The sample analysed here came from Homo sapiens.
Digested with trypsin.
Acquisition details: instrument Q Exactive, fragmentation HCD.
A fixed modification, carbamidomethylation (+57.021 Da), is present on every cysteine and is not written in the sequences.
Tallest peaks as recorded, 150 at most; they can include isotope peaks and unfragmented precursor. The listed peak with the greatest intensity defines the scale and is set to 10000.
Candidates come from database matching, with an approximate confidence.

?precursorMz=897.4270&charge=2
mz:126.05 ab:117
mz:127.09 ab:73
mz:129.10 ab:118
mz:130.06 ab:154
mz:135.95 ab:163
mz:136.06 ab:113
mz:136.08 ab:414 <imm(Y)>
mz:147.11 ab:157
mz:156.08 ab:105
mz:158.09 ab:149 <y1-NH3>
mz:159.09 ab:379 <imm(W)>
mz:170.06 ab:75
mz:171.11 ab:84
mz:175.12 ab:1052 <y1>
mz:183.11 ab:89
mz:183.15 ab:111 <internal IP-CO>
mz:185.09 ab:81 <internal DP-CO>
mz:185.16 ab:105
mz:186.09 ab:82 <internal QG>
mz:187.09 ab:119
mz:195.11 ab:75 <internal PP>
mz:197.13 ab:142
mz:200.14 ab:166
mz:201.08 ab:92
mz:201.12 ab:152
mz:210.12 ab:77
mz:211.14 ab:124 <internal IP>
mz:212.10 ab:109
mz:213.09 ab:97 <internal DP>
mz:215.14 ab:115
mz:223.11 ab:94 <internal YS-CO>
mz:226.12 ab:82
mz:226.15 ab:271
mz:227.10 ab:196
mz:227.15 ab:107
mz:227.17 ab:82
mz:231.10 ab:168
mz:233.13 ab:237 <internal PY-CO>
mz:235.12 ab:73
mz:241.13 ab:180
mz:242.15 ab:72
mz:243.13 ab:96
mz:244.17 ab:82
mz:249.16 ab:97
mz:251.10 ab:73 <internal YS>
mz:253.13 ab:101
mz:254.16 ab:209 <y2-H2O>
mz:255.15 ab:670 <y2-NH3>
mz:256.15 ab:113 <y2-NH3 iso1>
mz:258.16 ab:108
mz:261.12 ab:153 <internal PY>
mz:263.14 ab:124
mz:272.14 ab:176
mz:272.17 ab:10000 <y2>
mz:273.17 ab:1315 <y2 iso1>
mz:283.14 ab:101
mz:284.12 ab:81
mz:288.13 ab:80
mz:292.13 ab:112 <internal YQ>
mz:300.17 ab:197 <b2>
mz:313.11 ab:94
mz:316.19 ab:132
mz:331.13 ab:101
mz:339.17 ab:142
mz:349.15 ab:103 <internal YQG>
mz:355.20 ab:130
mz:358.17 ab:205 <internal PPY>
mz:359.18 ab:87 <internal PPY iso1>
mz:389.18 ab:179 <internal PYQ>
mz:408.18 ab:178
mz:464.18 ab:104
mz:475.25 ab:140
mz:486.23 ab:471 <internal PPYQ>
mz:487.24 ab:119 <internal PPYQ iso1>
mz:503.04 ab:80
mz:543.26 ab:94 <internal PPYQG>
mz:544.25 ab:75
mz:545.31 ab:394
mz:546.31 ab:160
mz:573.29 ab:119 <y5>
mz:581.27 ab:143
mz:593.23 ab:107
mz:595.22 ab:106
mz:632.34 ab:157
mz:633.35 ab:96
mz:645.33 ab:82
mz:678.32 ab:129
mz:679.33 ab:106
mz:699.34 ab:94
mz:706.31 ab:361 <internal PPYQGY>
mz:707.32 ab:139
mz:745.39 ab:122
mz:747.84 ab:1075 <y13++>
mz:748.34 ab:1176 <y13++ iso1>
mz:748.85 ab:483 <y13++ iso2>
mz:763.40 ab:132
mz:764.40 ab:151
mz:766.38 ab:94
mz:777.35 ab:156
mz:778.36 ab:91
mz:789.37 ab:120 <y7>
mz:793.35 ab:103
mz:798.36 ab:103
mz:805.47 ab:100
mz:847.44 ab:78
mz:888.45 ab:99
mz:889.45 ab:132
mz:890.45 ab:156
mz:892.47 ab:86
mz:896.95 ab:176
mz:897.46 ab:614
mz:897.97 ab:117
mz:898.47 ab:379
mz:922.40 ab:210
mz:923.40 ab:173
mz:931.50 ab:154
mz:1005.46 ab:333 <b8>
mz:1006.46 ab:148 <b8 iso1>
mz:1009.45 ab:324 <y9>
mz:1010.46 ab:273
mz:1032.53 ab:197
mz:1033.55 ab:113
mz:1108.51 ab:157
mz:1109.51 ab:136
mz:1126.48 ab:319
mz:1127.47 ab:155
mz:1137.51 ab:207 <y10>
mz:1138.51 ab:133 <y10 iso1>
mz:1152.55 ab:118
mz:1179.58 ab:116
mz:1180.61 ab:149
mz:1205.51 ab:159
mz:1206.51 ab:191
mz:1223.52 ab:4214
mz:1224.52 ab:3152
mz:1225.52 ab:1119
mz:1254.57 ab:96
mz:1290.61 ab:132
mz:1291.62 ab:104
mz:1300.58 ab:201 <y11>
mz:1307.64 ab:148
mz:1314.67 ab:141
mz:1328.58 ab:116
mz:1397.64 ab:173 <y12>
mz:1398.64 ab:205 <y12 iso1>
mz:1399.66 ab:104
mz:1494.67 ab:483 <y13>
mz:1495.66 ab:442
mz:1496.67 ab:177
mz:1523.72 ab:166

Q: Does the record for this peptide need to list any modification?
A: No modification to report.

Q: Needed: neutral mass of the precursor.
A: Taking the proton mass 1.00728 off the m/z and then multiplying by 2 gives 1792.839 Da.

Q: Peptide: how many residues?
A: 15 residues in total.

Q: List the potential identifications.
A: WIPPYQGYSESVDPR
Confidence in the match: high
Alternative assignments: none